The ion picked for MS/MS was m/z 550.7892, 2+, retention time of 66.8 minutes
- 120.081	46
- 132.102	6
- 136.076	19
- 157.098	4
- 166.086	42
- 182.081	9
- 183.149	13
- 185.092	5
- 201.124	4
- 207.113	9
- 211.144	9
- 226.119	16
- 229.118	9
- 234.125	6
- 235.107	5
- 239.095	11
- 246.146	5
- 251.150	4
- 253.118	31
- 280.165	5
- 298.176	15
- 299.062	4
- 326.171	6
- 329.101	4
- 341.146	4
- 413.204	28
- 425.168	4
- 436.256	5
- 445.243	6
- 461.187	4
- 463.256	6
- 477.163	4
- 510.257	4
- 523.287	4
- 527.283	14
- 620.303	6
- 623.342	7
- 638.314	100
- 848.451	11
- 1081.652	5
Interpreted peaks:
- 120.081: immonium F
- 157.098: a2
- 166.086: y1
- 183.149: internal-PI-CO
- 185.092: b2
- 201.124: internal-LS
- 211.144: internal-PI
- 226.119: internal-PQ
- 229.118: internal-ID
- 235.107: y2-H2O
- 253.118: y2
- 280.165: b3-H2O
- 298.176: b3
- 326.171: internal-PID
- 341.146: internal-DPQ
- 413.204: b4
- 436.256: internal-PQPL
- 445.243: y4-H2O
- 463.256: y4
- 510.257: b5
- 523.287: internal-PQPLS
- 620.303: b6-H2O
- 638.314: b6
- 848.451: b8
Sequence: SPIDPQPLSF, probability 0.99
Modified residues: none
Molecular formula: C51H77N11O16
Mass error: +8.1 ppm
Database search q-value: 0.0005
Source protein: Adipocyte plasma membrane-associated protein (APMAP, Q9HDC9)
Organism: Homo sapiens
Precursor neutral mass: 1099.564 Da
Order not shown by the fragments: S1-P2, P7-L8

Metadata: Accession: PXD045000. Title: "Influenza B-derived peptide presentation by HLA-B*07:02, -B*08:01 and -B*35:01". The sample is from Homo sapiens. Conditions of this sample: strain: C1R.B*35:01; material: B-lymphoblastoid cells; genotype: transfected with HLA-B*35:01; treatment: uninfected; extract: HLA class I peptides immunopurified with W6/32 antibody; fraction: pool 4. The peptides went into the measurement without being digested by a protease. The instrument in this experiment was Q Exactive.